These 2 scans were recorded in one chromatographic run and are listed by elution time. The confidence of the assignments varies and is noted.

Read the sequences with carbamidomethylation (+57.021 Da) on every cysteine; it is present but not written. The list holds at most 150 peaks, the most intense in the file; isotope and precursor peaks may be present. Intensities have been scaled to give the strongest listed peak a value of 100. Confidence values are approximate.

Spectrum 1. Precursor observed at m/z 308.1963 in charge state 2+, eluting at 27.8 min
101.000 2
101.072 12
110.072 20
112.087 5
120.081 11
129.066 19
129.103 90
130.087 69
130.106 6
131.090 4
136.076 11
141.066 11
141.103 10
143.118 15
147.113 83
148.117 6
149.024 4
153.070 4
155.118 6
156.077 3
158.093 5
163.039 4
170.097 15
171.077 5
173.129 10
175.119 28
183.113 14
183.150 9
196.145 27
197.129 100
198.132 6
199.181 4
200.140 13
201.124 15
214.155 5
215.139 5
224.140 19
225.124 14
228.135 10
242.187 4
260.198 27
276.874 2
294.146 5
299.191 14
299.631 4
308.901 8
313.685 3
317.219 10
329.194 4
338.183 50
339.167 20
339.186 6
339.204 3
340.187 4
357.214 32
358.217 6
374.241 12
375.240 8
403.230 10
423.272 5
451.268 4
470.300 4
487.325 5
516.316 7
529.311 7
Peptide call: no confident match

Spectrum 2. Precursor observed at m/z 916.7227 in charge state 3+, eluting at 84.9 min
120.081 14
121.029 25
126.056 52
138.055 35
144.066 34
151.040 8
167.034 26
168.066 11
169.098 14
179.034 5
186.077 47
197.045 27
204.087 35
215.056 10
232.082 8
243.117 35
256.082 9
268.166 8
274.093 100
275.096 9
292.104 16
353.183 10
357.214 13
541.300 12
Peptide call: no reliable match

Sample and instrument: Source species: Equus caballus. Sample details: material: synovial fluid; extract: ProteoMiner depleted. Proteolysis: trypsin. Tandem mass spectra were obtained on Q Exactive.